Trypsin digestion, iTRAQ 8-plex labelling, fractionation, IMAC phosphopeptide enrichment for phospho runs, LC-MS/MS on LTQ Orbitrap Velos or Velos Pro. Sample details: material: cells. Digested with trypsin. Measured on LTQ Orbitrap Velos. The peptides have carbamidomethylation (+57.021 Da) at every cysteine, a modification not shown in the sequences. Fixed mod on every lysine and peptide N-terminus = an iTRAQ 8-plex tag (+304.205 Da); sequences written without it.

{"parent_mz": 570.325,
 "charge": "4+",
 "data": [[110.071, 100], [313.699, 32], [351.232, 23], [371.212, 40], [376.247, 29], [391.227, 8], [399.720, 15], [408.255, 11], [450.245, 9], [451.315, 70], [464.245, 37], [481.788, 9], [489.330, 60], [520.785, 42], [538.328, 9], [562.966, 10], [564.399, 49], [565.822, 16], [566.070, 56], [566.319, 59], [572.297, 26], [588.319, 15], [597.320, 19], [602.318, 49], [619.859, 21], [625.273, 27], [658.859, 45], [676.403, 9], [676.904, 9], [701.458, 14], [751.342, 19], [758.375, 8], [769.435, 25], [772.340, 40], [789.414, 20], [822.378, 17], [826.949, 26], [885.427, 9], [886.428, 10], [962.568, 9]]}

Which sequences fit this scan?
- ALHDGELYLFNHLK | 0.99

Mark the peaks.
110.071,Imm-H
313.699,b3++
351.232,y3++
371.212,b4++
376.247,b1
399.720,b5++
408.255,y4++
451.315,y1
464.245,b6++
481.788,y5++
489.330,b2
520.785,b7++
538.328,y6++
564.399,y2
565.822,precursor-H2O++++
566.070,precursor-NH3++++
566.319,precursor-NH3++++ 13C
572.297,b12+++
597.320,y12+++
602.318,b8++
619.859,y7++
658.859,b9++
676.403,y8++
676.904,y8++ 13C
701.458,y3
769.435,y10++
789.414,b11++
826.949,y11++
962.568,y5

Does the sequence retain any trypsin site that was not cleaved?
No, none.

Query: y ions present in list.
y1, y2, y3, y4, y5, y6, y7, y8, y10, y11 and y12.

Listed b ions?
b1, b2, b3, b4, b5, b6, b7, b8, b9, b11 and b12.

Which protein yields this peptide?
Transmembrane 9 superfamily member (RabX1, B7G0A0), residues 143 to 156.